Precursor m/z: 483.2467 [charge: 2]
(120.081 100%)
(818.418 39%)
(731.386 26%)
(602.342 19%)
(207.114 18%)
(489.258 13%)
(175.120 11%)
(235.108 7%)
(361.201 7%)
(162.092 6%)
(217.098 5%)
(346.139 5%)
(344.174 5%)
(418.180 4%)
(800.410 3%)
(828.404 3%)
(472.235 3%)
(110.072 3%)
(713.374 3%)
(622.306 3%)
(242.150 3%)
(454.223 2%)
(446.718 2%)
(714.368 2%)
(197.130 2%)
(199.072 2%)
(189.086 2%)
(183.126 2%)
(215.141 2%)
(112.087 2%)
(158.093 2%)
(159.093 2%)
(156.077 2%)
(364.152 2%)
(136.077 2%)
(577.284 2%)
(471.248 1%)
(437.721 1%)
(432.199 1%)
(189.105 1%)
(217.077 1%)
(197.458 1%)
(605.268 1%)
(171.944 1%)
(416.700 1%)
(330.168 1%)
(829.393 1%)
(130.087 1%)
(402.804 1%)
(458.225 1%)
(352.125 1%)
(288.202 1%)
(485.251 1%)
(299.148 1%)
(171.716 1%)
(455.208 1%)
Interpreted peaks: {"175.120": "y1 +R", "361.201": "y2 +W", "489.258": "y3 +Q", "602.342": "y4 +L", "731.386": "y5 +E", "818.418": "y6 +S", "235.108": "b2 +FS", "364.152": "b3 +E", "158.093": "y1-NH3", "344.174": "y2-NH3", "471.248": "y3-H2O", "472.235": "y3-NH3", "713.374": "y5-H2O", "800.410": "y6-H2O", "217.098": "b2-H2O", "346.139": "b3-H2O", "207.114": "a2", "242.150": "internal LQ", "330.168": "internal SEL", "458.225": "internal SELQ", "112.087": "imm R-NH3", "120.081": "imm F", "159.093": "imm W"}
Match: FSELQWR
Conf.: confident, 99%
Also possible: n/a
PTMs: none; Chemical formula: C45H64N12O12; Error: +2.3 ppm; Explained intensity: 82%; Backbone bonds with an ion: 6 of 6; Protein match: Protein O-mannosyl-transferase 1 (POMT1, Q9Y6A1); Organism: Homo sapiens; Observed mass: 964.479 Da

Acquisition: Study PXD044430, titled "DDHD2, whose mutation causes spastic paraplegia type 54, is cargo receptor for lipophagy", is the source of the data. Organism of origin: Homo sapiens. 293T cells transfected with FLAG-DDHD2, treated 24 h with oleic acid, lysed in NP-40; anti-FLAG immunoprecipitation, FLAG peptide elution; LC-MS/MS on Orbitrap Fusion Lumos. Sample details: strain: 293T; material: cell lysate; genotype: FLAG-DDHD2 overexpression; treatment: oleic acid; extract: anti-FLAG immunoprecipitation. Protease for the digest: trypsin. Instrument: Orbitrap Fusion Lumos; fragmentation: HCD.